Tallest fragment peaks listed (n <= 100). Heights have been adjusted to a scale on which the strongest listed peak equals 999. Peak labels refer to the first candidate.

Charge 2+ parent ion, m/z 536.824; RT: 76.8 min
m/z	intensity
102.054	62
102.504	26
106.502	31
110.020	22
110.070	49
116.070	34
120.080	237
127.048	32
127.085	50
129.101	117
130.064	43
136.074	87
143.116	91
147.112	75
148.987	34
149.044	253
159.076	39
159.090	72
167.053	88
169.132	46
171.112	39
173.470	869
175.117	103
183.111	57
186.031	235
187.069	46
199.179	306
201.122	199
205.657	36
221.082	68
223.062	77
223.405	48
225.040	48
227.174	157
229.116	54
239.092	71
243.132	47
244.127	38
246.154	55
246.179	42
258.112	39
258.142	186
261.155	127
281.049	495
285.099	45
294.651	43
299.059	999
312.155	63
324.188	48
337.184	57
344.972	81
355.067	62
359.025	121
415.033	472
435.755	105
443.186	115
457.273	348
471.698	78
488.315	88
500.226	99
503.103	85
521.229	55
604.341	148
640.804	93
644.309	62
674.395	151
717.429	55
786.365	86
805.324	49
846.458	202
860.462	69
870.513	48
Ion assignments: {"y1": 147.112, "y2": 261.155, "y4": 457.273, "y5": 604.341, "y6": 717.429, "y7": 846.458, "b2": 227.174, "y1-H2O": 129.101, "y2-NH3": 244.127, "a2": 199.179, "Imm-E": 102.054, "Imm-F": 120.080}
Suggested sequence: LLELFPVNK
Chance of being right: 99%
PTMs: none; Explained intensity: 21%; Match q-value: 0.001; Protein's organism: Labeo rohita; Measured neutral mass: 1071.633 Da; Order taken from the database: P6-V7

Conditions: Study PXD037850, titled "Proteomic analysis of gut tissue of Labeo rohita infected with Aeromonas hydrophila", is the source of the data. Taxonomy: Labeo rohita. Sample details: material: intestine tissue; treatment: vehicle (PBS injection); time: 48 hours post infection. Enzyme: trypsin. Instrument used: Orbitrap Fusion. Fragmentation used: HCD.